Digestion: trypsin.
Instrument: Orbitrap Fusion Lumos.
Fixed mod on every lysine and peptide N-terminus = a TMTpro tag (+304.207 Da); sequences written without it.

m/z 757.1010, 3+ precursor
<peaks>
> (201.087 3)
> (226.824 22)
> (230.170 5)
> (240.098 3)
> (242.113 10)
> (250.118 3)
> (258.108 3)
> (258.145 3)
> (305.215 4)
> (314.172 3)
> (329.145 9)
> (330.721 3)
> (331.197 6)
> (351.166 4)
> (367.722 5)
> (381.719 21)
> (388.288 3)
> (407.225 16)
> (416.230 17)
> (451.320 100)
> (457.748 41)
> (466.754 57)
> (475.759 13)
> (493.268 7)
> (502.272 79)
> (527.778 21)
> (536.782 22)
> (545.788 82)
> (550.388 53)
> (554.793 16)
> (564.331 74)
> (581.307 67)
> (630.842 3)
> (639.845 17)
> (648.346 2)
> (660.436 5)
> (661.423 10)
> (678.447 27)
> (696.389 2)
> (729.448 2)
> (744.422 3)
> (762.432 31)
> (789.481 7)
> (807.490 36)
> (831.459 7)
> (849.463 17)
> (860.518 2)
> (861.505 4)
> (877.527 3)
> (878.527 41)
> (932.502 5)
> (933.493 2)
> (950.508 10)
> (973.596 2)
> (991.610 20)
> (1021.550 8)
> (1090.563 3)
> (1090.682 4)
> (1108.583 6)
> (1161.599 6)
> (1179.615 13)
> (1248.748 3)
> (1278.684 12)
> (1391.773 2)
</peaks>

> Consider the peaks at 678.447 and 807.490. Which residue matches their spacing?
gap=129.043; residue=glutamate (E); residue mass=129.043

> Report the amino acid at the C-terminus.
It is lysine (K).

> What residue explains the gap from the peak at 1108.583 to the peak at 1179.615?
The gap equals 71.032 and corresponds to alanine (A), which has a residue mass of 71.037.

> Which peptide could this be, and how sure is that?
STAPTSTASAVIAEQVK (confidence 0.99)

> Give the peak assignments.
y1 = 451.320, b3 = 564.331, y2 = 550.388, y5 = 878.527, y4 = 807.490, b5 = 762.432, y3 = 678.447, y6 = 991.610, b6 = 849.463, b10 = 1179.615, b11 = 1278.684, b7 = 950.508, y3-NH3 = 661.423, int. AEQ = 329.145, b8 = 1021.550, b6-H2O = 831.459, y4-H2O = 789.481, b9 = 1108.583, b10-H2O = 1161.599, b7-H2O = 932.502, y3-H2O = 660.436, y7 = 1090.682, y5-NH3 = 861.505, cleaved tag = 305.215, b5-H2O = 744.422, y9 = 1248.748, int. SAV = 258.145, int. EQ = 258.108, b9-H2O = 1090.563, int. EQ-H2O = 240.098, int. AE = 201.087, int. IAE = 314.172, y5-H2O = 860.518, b12 = 1391.773, y6-H2O = 973.596